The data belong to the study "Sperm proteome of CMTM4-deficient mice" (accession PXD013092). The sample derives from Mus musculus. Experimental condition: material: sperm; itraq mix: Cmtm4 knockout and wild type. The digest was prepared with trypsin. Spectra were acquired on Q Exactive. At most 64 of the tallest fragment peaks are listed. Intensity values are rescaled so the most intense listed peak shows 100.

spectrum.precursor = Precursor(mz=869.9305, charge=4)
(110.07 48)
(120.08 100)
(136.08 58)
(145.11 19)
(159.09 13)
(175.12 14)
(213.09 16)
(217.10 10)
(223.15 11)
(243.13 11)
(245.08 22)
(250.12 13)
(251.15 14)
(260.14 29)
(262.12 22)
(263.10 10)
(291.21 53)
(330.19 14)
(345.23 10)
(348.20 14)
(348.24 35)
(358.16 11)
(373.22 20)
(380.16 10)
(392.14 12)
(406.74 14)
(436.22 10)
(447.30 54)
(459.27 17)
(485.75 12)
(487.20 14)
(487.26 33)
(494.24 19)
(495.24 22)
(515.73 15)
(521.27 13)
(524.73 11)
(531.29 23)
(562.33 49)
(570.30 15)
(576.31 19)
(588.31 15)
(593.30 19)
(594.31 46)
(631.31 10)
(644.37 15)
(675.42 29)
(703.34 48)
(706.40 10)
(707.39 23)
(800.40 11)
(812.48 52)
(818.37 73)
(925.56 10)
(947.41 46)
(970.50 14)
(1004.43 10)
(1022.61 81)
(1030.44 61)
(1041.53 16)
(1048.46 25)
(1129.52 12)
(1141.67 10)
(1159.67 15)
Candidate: (+144.10)-DINTDDETVFNYFDELEIHPIHIDVGK(+144.10) (99%)
Error: -2.8 ppm; Intensity explained: 75%; Bond coverage: 17 of 26; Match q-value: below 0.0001; Protein match: Adenylate kinase 7 (Ak7, Q9D2H2); Residues: 453-479; Species: Mus musculus; Precursor neutral mass: 3475.693 Da; Order not shown by the fragments: V9-I18
Assigned peaks:
(110.07 48) [H immonium]
(120.08 100) [F immonium]
(136.08 58) [Y immonium]
(145.11 19) [intact tag]
(159.09 13) [unassigned]
(175.12 14) [unassigned]
(213.09 16) [unassigned]
(217.10 10) [unassigned]
(223.15 11) [internal-IH-CO]
(243.13 11) [internal-EL]
(245.08 22) [internal-DE]
(250.12 13) [unassigned]
(251.15 14) [internal-IH]
(260.14 29) [b1]
(262.12 22) [internal-FN]
(263.10 10) [internal-FD]
(291.21 53) [y1]
(330.19 14) [unassigned]
(345.23 10) [a2]
(348.20 14) [internal-IHP]
(348.24 35) [y2]
(358.16 11) [internal-DEL]
(373.22 20) [b2]
(380.16 10) [unassigned]
(392.14 12) [internal-FDE]
(406.74 14) [y6(2+)]
(436.22 10) [unassigned]
(447.30 54) [y3]
(459.27 17) [a3]
(485.75 12) [unassigned]
(487.20 14) [internal-DELE]
(487.26 33) [b3]
(494.24 19) [unassigned]
(495.24 22) [unassigned]
(515.73 15) [unassigned]
(521.27 13) [unassigned]
(524.73 11) [unassigned]
(531.29 23) [unassigned]
(562.33 49) [y4]
(570.30 15) [b4-H2O]
(576.31 19) [internal-PIHID]
(588.31 15) [b4]
(593.30 19) [unassigned]
(594.31 46) [unassigned]
(631.31 10) [unassigned]
(644.37 15) [unassigned]
(675.42 29) [y5]
(703.34 48) [b5]
(706.40 10) [unassigned]
(707.39 23) [unassigned]
(800.40 11) [unassigned]
(812.48 52) [y6]
(818.37 73) [b6]
(925.56 10) [y7]
(947.41 46) [b7]
(970.50 14) [unassigned]
(1004.43 10) [unassigned]
(1022.61 81) [y8]
(1030.44 61) [b8-H2O]
(1041.53 16) [unassigned]
(1048.46 25) [b8]
(1129.52 12) [b9-H2O]
(1141.67 10) [y9-H2O]
(1159.67 15) [y9]